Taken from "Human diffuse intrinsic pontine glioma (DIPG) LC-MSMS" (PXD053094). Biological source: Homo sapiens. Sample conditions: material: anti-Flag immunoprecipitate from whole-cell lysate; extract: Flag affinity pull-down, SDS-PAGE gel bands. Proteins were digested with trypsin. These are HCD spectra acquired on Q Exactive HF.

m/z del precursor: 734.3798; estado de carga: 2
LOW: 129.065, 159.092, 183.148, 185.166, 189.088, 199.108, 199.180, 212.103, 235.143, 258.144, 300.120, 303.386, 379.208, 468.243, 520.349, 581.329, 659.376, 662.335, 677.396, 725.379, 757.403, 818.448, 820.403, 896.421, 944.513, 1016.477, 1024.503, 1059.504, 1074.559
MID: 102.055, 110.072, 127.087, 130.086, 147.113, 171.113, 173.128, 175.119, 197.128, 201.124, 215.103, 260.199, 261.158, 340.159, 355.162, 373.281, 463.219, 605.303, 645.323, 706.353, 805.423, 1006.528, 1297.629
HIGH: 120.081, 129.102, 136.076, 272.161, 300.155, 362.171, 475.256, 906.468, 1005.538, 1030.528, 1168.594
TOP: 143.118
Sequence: (+57.02)-IEYVTVTPEGFR (85%) / something unlisted (15%)
Chemical formula: C67H102N16O21 | Monoisotopic mass: 1466.7405 Da | Error: +3.1 ppm | Intensity explained: 52% | Backbone bonds with an ion: 9 of 11 | Source protein: Transcription elongation factor SPT6 (SUPT6H, Q7KZ85) | Stretches of unproven order: P8-E9, G10-F11
Annotation:
- Imm-E, 102.055
- Imm-F, 120.081
- Imm-Y, 136.076
- a_1, 143.118
- b_1, 171.113
- VT-28 internal, 173.128
- y_1, 175.119
- TP internal, 199.108
- VT internal, 201.124
- a_2, 272.161
- b_2, 300.155
- y_3, 379.208
- b_3, 463.219
- y_5, 605.303
- b_5-18, 645.323
- y_6, 706.353
- prec-18^2, 725.379
- y_7, 805.423
- y_8, 906.468
- y_9, 1005.538
- y_10, 1168.594